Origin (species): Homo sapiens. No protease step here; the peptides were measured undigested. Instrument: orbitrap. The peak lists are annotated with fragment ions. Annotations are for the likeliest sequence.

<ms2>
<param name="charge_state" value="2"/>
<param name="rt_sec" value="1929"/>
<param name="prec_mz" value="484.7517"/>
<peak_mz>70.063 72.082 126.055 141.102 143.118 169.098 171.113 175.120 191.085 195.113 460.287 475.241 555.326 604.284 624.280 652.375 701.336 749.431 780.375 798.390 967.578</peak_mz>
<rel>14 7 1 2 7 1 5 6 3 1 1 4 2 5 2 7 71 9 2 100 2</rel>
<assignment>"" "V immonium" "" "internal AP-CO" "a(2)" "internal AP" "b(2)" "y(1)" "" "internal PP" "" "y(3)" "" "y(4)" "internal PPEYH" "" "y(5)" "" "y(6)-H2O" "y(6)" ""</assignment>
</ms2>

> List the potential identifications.
VAPPEYHR, 0.98

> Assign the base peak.
Ion y(6) is the peak at m/z 798.390: the last 6 residues (PPEYHR), charge 1+.

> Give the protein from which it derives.
Mortality factor 4-like protein 1 (MORF4L1, Q9UBU8), residues 352 to 359.

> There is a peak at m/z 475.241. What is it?
At m/z 475.241: y(3), corresponding to the last 3 residues (YHR), charge 1+.

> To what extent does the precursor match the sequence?
The error is +1.3 ppm, given a calculated m/z of 484.7511.